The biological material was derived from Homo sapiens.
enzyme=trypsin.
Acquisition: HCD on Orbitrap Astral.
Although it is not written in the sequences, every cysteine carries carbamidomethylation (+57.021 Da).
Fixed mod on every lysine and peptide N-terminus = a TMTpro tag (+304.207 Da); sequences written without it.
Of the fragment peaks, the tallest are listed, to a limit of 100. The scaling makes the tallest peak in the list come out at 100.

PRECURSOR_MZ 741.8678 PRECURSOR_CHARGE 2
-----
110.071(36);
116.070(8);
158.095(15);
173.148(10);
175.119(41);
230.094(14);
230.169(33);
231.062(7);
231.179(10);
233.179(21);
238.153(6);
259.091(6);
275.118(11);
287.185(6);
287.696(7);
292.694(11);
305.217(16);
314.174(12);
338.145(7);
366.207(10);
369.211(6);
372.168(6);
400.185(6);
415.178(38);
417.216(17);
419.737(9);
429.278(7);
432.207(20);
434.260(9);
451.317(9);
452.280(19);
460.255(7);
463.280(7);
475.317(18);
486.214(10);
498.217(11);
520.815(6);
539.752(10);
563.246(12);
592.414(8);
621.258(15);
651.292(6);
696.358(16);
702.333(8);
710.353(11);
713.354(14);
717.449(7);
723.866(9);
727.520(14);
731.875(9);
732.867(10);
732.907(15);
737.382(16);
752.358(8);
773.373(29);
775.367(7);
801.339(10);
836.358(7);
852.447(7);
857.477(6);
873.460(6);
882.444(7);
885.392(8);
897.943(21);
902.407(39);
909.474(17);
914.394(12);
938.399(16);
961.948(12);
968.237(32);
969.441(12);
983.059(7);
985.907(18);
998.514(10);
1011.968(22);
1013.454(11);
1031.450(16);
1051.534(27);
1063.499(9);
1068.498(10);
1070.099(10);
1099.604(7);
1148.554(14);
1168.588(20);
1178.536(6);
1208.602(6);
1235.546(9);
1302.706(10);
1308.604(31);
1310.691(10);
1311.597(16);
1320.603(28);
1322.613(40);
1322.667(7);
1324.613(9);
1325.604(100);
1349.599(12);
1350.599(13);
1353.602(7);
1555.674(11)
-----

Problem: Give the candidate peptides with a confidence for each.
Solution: FEEAAGAAPCR
Match confidence: very strong

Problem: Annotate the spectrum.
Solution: {"175.119": "y1", "902.407": "y9", "415.178": "y3-NH3", "1308.604": "b10", "773.373": "y8", "1051.534": "b8", "432.207": "y3", "452.280": "b1", "909.474": "b6", "1031.450": "y10", "158.095": "y1-NH3", "1013.454": "y10-H2O", "732.867": "parent-H2O²⁺", "486.214": "y4-NH3", "702.333": "y7", "885.392": "y9-NH3", "852.447": "b5"}

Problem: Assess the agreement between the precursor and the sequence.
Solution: Since the calculated m/z is 741.8702, the error works out to -3.2 ppm.

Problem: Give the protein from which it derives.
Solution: Transducin beta-like protein 2 (TBL2, Q9Y4P3), residues 326 to 336.

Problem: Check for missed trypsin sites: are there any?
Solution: None were missed.

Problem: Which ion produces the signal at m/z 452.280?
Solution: m/z 452.280 corresponds to b1, i.e. the first residue (F), charge 1+.